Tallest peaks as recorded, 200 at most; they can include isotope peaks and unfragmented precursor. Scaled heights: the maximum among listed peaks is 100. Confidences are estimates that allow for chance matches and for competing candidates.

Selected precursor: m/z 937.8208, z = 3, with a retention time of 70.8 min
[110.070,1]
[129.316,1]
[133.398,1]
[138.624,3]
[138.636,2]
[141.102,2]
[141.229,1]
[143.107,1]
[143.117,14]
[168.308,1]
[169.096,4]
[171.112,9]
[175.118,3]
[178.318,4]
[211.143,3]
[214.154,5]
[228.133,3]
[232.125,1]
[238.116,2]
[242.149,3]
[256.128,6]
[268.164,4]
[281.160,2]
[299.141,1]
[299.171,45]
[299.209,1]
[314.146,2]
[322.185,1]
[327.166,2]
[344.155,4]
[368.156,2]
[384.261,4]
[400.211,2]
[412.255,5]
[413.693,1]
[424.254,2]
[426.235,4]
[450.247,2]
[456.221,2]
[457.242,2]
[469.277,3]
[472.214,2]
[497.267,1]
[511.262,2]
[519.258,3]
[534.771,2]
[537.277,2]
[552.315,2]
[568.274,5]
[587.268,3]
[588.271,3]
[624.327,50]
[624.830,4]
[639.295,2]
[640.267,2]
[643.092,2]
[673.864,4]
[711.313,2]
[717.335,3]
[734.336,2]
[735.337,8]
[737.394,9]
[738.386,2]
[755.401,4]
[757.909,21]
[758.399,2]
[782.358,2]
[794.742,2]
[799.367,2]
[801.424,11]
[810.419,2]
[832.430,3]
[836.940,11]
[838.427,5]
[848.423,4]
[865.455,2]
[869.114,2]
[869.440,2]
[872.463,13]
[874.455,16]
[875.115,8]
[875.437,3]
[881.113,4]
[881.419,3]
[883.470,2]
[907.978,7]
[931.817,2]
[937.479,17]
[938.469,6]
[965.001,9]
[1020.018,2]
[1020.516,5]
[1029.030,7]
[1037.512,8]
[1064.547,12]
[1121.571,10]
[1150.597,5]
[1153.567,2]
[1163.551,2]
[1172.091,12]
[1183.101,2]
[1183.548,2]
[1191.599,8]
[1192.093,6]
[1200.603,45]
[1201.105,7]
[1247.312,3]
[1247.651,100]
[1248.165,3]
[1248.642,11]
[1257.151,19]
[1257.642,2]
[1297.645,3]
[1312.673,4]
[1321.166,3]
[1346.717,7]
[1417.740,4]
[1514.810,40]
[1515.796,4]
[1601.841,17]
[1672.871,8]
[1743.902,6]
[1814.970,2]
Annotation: 110.070 is H immonium, 141.102 is int(PA-CO), 143.117 is a2, 169.096 is int(PA), 171.112 is b2, 175.118 is y1, 211.143 is int(PL), 214.154 is int(QI-CO), 228.133 is int(VQ), 238.116 is int(ASP-H2O), 242.149 is int(QI), 256.128 is int(ASP), 268.164 is int(PAV), 281.160 is b3-H2O, 299.171 is b3, 314.146 is int(NAQ), 322.185 is y2, 327.166 is int(AASP), 344.155 is int(GTNA), 384.261 is a4, 412.255 is b4, 450.247 is y3, 469.277 is b5, 511.262 is int(PLYH), 519.258 is y8++, 537.277 is y4, 552.315 is b6-H2O, 624.327 is y10++, 624.830 is y10++ iso1, 673.864 is y11++, 737.394 is y6, 755.401 is b8, 757.909 is y13++, 801.424 is y14++, 836.940 is y15++, 865.455 is b9-H2O, 872.463 is y16++, 874.455 is y7, 881.113 is y25+++, 883.470 is b9, 907.978 is y17++, 931.817 is p-H2O+++, 965.001 is y18++, 1020.018 is y19-H2O++, 1020.516 is y19-NH3++, 1029.030 is y19++, 1037.512 is y8, 1064.547 is y20++, 1121.571 is y21++, 1150.597 is y9, 1172.091 is y22++, 1191.599 is y23-H2O++, 1192.093 is y23-H2O++ iso1, 1200.603 is y23++, 1201.105 is y23++ iso1, 1247.651 is y10, 1257.151 is y24++, 1257.642 is y24++ iso1, 1297.645 is b14, 1312.673 is y25-NH3++, 1321.166 is y25++, 1346.717 is y11, 1417.740 is y12, 1514.810 is y13, 1601.841 is y14, 1672.871 is y15, 1743.902 is y16, 1814.970 is y17
Best candidate: AVQIGTNAQNAAASPAVPLYHLSSQFR, high, 99%
Chemical formula: C124H195N37O38 | Calculated monoisotopic mass: 2810.4464 Da | Precursor error: -2.1 ppm | Measured neutral mass: 2810.441 Da | Stretches of unproven order: A1-V2, L22-S23

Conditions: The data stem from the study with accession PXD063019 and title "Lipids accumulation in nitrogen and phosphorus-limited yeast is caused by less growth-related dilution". The study covers Yarrowia lipolytica and Rhodotorula toruloides. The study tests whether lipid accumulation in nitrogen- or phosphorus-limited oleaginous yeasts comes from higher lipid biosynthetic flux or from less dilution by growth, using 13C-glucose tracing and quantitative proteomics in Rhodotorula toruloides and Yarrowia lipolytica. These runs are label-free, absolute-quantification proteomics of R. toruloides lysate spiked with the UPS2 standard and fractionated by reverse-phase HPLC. The sample: strain: IFO0880; material: cells; method: label-free data-dependent acquisition, Orbitrap Fusion Lumos. The protein sample was treated with trypsin for digestion. The technique used to fragment the peptides was HCD.